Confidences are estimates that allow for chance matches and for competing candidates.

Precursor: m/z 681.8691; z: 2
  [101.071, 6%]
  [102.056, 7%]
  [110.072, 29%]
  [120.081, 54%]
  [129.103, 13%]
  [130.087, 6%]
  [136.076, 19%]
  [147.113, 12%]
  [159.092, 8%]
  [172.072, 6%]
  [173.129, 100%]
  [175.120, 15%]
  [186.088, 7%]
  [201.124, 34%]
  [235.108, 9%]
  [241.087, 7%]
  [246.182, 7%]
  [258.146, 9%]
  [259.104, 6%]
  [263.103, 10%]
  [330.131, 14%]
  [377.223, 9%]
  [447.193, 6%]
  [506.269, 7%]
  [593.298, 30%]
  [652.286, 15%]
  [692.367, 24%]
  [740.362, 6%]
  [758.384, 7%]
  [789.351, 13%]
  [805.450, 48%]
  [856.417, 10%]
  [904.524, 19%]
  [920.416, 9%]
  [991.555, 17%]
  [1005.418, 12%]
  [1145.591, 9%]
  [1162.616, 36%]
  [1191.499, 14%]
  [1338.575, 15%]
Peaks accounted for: a2 173.13, y7 805.45, y11 1162.62, b2 201.12, y5 593.30, y6 692.37, y8 904.52, y9 991.56, y1-H2O 129.10, y1 147.11, y3 377.22, y11-NH3 1145.59, b3 258.15, Imm-E 102.06, y2 246.18, y4 506.27, y1-NH3 130.09, int(VSEM) 447.19, int(GN) 172.07, int(GNS) 259.10
Suggested sequence: SLGNSVLVSEMVK (confidence 99%)
Chemical formula: C58H103N15O20S
Precursor error: +0.9 ppm
Bond coverage: 11 of 12
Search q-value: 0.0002
Protein's organism: Streptomyces rimosus
Neutral mass: 1361.724 Da

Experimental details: Species sampled: Streptomyces rimosus subsp. rimosus. The proteins were cleaved with trypsin. The mass spectrometer was Q Exactive HF. Multiply charged fragments may be listed at their singly charged m/z, since the data were charge-deconvoluted.